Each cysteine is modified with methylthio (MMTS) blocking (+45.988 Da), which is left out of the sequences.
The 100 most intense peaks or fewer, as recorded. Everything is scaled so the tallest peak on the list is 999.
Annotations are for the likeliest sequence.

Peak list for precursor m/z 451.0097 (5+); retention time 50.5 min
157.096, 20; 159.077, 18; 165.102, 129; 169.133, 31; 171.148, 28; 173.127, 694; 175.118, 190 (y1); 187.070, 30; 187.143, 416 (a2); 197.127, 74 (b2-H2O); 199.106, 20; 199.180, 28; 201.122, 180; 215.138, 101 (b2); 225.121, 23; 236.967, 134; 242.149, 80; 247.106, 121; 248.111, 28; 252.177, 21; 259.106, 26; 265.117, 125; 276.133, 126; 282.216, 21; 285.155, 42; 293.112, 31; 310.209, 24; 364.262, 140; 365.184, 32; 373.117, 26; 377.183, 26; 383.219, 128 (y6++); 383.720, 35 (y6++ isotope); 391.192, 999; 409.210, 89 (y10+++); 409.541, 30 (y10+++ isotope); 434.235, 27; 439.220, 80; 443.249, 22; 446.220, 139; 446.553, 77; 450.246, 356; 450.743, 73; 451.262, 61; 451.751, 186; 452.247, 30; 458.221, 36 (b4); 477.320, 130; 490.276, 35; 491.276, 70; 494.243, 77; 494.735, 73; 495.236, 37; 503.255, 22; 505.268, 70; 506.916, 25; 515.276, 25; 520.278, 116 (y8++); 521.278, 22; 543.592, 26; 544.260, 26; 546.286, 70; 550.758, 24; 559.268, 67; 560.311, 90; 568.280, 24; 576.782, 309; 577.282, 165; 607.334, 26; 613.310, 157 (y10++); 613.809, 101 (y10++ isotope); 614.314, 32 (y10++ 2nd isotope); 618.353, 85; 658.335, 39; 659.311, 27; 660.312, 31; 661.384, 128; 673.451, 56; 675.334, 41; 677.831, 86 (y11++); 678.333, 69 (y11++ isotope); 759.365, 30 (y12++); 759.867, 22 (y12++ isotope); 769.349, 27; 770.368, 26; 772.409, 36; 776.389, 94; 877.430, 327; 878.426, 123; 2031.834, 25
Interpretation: TIENM[Oxidation]EYEGEHHASYLRR
Est. probability: 90%
PTMs: oxidation on M5; Molecular formula: C95H143N29O33S; Monoisotopic mass: 2250.0124 Da; Precursor error: -0.1 ppm; Explained intensity: 20%; Cleavages seen: 8 of 17; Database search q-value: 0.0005; From protein: High-affinity glutamine permease (GNP1, P48813); Protein positions: 62-79

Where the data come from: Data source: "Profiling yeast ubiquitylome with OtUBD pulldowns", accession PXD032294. Sampled organism(s): Saccharomyces cerevisiae. Conditions of this sample: material: whole cell lysate, affinity pulldown eluate; medium: YPD; time: mid-exponential phase. The proteins underwent trypsin digestion. The mass spectrometer was Q Exactive.